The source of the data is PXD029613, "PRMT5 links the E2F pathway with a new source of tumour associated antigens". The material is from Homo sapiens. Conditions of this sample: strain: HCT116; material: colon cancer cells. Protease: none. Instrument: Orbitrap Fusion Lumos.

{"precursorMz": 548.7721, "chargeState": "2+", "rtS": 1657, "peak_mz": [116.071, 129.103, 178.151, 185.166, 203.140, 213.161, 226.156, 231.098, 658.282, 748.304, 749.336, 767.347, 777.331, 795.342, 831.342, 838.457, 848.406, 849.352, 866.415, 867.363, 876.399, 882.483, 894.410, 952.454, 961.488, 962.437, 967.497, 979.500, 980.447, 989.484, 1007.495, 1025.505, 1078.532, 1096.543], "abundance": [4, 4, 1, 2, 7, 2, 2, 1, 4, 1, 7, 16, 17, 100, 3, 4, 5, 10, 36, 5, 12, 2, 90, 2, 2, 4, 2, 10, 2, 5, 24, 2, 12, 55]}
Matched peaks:
  203.140 y2+
  838.457 y7+
  967.497 y8+
  658.282 b5+
  795.342 b6+
  894.410 b7+
  1007.495 b8+
  777.331 b6-H2O+
  876.399 b7-H2O+
  989.484 b8-H2O+
  231.098 a2+
  767.347 a6+
  866.415 a7+
  979.500 a8+
  1096.543 parent+
  185.166 internal-VI-CO
  213.161 internal-VI
Proposed peptide: EEQRDHVIA (confidence 99%)
Monoisotopic mass: 1095.5309 Da | Precursor error: -1.1 ppm | Protein: Golgin subfamily A member 1 (GOLGA1, Q92805) | Location: 241-249 | Measured neutral mass: 1095.530 Da